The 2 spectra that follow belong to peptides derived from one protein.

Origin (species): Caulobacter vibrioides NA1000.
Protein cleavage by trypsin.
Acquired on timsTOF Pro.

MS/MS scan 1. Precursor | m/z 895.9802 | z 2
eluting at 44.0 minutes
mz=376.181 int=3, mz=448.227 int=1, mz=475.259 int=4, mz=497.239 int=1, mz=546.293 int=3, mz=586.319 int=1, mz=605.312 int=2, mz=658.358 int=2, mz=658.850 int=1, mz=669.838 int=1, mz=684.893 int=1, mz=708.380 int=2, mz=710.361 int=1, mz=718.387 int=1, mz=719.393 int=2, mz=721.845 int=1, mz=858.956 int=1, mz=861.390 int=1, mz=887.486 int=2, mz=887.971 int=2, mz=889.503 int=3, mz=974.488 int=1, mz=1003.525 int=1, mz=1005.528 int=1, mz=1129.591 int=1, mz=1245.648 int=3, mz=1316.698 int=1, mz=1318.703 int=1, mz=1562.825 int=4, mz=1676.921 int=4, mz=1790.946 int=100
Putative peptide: DIFVANKDAVLEMLGR (0.99)
Peak labels: b3 (376.181) | b4 (475.259) | b5 (546.293) | y5 (605.312) | b12++ (658.358) | y12++ (658.850) | y13++ (708.380) | y6 (718.387) | b9 (974.488) | y9 (1003.525) | y11 (1245.648) | y12 (1316.698) | y14 (1562.825) | prec (1790.946)

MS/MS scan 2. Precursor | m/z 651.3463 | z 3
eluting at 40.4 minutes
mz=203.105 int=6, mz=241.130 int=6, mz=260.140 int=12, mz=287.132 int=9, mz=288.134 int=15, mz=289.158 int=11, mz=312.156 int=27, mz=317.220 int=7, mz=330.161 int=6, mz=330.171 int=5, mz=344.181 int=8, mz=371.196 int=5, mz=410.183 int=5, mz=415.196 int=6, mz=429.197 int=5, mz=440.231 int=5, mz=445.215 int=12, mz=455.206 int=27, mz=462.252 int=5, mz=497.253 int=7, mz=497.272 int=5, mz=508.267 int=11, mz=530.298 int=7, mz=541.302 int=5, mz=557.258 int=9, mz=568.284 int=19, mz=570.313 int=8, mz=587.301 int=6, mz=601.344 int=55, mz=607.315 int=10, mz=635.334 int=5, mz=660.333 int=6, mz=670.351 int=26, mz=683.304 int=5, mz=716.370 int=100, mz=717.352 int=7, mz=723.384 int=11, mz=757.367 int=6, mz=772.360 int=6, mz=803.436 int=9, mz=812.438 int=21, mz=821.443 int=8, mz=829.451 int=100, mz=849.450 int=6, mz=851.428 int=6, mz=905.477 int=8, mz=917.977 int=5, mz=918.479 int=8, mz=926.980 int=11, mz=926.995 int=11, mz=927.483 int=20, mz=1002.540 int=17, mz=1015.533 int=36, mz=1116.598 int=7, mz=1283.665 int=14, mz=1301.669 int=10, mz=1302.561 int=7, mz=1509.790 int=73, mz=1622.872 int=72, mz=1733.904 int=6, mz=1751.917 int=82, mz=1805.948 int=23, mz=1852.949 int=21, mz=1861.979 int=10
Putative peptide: VTELGIAEHVTGDIAEAVK (0.99)
Peak labels: b3-H2O (312.156) | y3 (317.220) | b3 (330.161) | int. TEL (344.181) | int. DIAE (429.197) | y11++ (570.313) | y13++ (670.351) | y16-NH3++ (803.436) | y18-H2O++ (917.977) | y18-NH3++ (918.479) | y18++ (926.980) | y18++ 13C (927.483) | y10 (1002.540) | y15 (1509.790) | y16 (1622.872) | y17-H2O (1733.904) | y17 (1751.917) | b18 (1805.948) | y18 (1852.949)

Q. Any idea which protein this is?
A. prephenate dehydrogenase (CCNA_02307, A0A0H3CA35).

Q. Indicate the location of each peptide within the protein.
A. VTELGIAEHVTGDIAEAVK (49-67), DIFVANKDAVLEMLGR (244-259).

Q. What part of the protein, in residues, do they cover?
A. Covered residues: 35/312 (11%).